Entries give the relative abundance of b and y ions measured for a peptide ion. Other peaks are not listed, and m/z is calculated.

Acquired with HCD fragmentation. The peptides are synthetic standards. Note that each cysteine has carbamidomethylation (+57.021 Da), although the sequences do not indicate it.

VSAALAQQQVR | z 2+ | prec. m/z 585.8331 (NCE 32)
    729.400 [1000] <y6>
    842.484 [480] <y7>
    658.363 [410] <y5>
    913.521 [250] <y8>
    530.305 [220] <y4>
    984.559 [210] <y9>
    329.182 [190] <b4>
    175.119 [150] <y1>
    258.145 [140] <b3>
    187.108 [120] <b2>
    1071.591 [120] <y10>
    402.246 [80] <y3>
    274.187 [70] <y2>
    421.746 [50] <y7²⁺>
    442.266 [50] <b5>
    365.204 [30] <y6²⁺>
    457.264 [30] <y8²⁺>
    329.685 [20] <y5²⁺>
    492.783 [10] <y9²⁺>

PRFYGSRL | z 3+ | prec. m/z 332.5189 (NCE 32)
    254.161 [1000] <b2>
    432.257 [780] <y4>
    375.235 [170] <y3>
    401.230 [160] <b3>
    595.320 [130] <y5>
    449.748 [120] <y7²⁺>
    288.203 [40] <y2>
    742.388 [40] <y6>
    127.584 [20] <b2²⁺>
    132.102 [20] <y1>
    201.118 [20] <b3²⁺>

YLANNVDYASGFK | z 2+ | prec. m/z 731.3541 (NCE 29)
    277.155 [1000] <b2>
    1185.553 [800] <y11>
    787.362 [590] <y7>
    1114.516 [350] <y10>
    886.430 [270] <y8>
    438.235 [230] <y4>
    1000.473 [230] <y9>
    672.335 [220] <y6>
    348.192 [200] <b3>
    509.272 [190] <y5>
    351.203 [120] <y3>
    1168.527 [100] <b11>
    147.113 [80] <y1>
    576.278 [80] <b5>
    462.235 [60] <b4>
    294.181 [50] <y2>
    649.822 [50] <y12²⁺>
    1298.638 [50] <y12>
    593.280 [40] <y11²⁺>
    675.346 [40] <b6>
    557.762 [30] <y10²⁺>
    500.740 [10] <y9²⁺>
    790.373 [10] <b7>

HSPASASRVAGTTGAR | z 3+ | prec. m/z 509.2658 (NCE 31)
    651.350 [1000] <y14²⁺>
    694.866 [320] <y15²⁺>
    225.098 [290] <b2>
    602.823 [40] <y13²⁺>
    567.305 [20] <y12²⁺>
    175.119 [10] <y1>
    562.294 [10] <y6>
    633.331 [10] <y7>
    732.400 [10] <y8>

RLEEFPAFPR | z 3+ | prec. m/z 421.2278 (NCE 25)
    528.278 [1000] <b4>
    587.330 [820] <y5>
    294.169 [740] <y5²⁺>
    675.346 [610] <b5>
    490.277 [440] <y4>
    419.240 [310] <y3>
    272.172 [100] <y2>
    399.235 [100] <b3>
    175.119 [50] <y1>
    843.436 [40] <b7>
    270.192 [30] <b2>
    367.703 [20] <y6²⁺>

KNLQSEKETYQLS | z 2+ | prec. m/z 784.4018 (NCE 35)
    700.362 [1000] <b6>
    356.229 [805] <b3>
    675.338 [694] <b11²⁺>
    243.145 [666] <b2>
    484.288 [611] <b4>
    219.134 [555] <y2>
    611.304 [472] <y5>
    106.050 [417] <y1>
    828.457 [389] <b7>
    957.500 [389] <b8>
    1058.548 [361] <b9>
    1221.611 [333] <b10>
    529.777 [305] <b9²⁺>
    731.880 [305] <b12²⁺>
    571.320 [278] <b5>
    347.193 [250] <y3>
    479.254 [250] <b8²⁺>
    1084.516 [194] <y9>
    868.441 [167] <y7>
    1349.670 [139] <b11>
    414.732 [83] <b7²⁺>
    997.484 [83] <y8>
    542.761 [56] <y9²⁺>

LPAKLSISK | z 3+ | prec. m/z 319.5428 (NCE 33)
    234.145 [1000] <y2>
    147.113 [600] <y1>
    547.345 [570] <y5>
    434.261 [540] <y4>
    746.477 [350] <y7>
    675.440 [330] <y6>
    347.229 [220] <y3>
    410.276 [140] <b4>
    211.144 [120] <b2>
    422.269 [110] <y8²⁺>
    373.742 [90] <y7²⁺>
    282.181 [70] <b3>
    338.224 [60] <y6²⁺>
    610.392 [50] <b6>

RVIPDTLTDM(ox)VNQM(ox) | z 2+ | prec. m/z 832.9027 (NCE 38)
    1011.547 [1000] <b9>
    166.053 [580] <y1>
    581.341 [510] <b5>
    682.388 [290] <b6>
    795.472 [250] <b7>
    1158.582 [200] <b10>
    369.261 [160] <b3>
    294.112 [130] <y2>
    896.520 [100] <b8>
    408.155 [90] <y3>
    398.240 [70] <b7²⁺>
    1257.651 [60] <b11>

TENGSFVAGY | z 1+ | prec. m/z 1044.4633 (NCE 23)
    735.331 [1000] <b7>
    806.368 [940] <b8>
    636.262 [480] <b6>
    863.389 [430] <b9>
    814.373 [320] <y8>
    556.277 [270] <y5>
    489.194 [130] <b5>
    310.140 [70] <y3>
    402.162 [70] <b4>
    643.309 [70] <y6>
    409.208 [60] <y4>
    345.140 [50] <b3>
    231.098 [20] <b2>